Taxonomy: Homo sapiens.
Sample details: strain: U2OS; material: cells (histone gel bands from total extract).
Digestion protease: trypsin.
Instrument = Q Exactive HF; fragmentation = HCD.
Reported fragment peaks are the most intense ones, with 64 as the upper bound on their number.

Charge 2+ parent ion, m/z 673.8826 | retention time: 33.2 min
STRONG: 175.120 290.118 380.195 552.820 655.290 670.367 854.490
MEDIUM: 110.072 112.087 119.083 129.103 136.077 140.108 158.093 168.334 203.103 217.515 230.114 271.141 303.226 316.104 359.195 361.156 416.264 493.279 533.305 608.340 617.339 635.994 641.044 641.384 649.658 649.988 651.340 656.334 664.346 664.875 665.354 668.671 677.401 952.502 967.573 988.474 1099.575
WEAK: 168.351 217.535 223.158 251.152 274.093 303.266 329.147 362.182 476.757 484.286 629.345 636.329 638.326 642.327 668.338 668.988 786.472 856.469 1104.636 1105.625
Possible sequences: {"IEHIK(prop)HSK(prop)SR": "90%"}
Calculated mass: 1345.7466 Da | Bonds covered: 7 of 9 | Species: Homo sapiens | Measured neutral mass: 1345.751 Da | Order taken from the database: S7-S9
Fragment ions:
ion	m/z
imm H	110.072
imm R-NH3	112.087
y1-NH3	158.093
y1	175.120
int(HI-CO)	223.158
int(HI)	251.152
int(SK(prop)S)	359.195
b3-H2O	362.182
b3	380.195
y7++	484.286
b4	493.279
y4	533.305
y8++	552.820
y9-H2O++	608.340
y9++	617.339
precursor-H2O++	664.875
y5	670.367
b5	677.401
y6	854.490
y7	967.573
y8	1104.636